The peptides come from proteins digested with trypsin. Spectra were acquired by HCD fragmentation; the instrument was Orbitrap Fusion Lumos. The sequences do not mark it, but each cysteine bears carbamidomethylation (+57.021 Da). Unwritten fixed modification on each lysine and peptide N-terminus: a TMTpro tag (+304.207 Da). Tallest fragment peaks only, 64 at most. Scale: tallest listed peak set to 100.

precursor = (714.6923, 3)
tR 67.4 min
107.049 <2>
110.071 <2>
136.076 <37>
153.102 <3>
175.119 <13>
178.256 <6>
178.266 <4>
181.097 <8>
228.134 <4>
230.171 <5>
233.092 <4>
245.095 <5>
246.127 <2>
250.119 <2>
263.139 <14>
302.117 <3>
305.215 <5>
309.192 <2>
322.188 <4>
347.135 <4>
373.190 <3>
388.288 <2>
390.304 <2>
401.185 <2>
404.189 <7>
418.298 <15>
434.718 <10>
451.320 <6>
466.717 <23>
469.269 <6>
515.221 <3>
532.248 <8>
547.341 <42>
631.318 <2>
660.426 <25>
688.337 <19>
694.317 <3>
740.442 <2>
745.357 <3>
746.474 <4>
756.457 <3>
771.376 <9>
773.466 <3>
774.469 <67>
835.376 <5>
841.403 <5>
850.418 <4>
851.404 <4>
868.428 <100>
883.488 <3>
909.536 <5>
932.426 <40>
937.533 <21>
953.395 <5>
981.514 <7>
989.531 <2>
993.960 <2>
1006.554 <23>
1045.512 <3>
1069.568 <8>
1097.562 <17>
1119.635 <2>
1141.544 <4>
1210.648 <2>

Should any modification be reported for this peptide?
Yes, the peptide carries oxidation on M9.

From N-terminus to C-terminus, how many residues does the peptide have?
16 residues.

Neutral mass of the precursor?
The value is 2141.055 Da, the product of (m/z − 1.00728) and 3.

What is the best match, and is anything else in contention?
1) LELNYCIPM(+15.99)GVQGGDR: 99%

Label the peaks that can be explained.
{"y1": 175.119, "y4": 404.189, "y5": 532.248, "y6": 631.318, "y7": 688.337, "y8": 835.376, "y9": 932.426, "y9²⁺": 466.717, "y10": 1045.512, "b1": 418.298, "b2": 547.341, "b3": 660.426, "b4": 774.469, "b5": 937.533, "b6": 1097.562, "b7": 1210.648, "y5-NH3": 515.221, "y8-CH4SO": 771.376, "y9-CH4SO": 868.428, "y9-CH4SO²⁺": 434.718, "y10-CH4SO": 981.514, "y11-CH4SO": 1141.544, "b4-H2O": 756.457, "a1": 390.304, "a4": 746.474, "a5": 909.536, "a6": 1069.568, "int. LN": 228.134, "int. PM(+15.99)": 245.095, "int. PM(+15.99)G": 302.117, "int. PM(+15.99)GV": 401.185, "imm(Y)": 136.076, "intact tag": 305.215}

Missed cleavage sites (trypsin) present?
No site was missed.

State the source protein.
Sorting and assembly machinery component 50 homolog (Samm50, Q8BGH2), residues 440 to 455.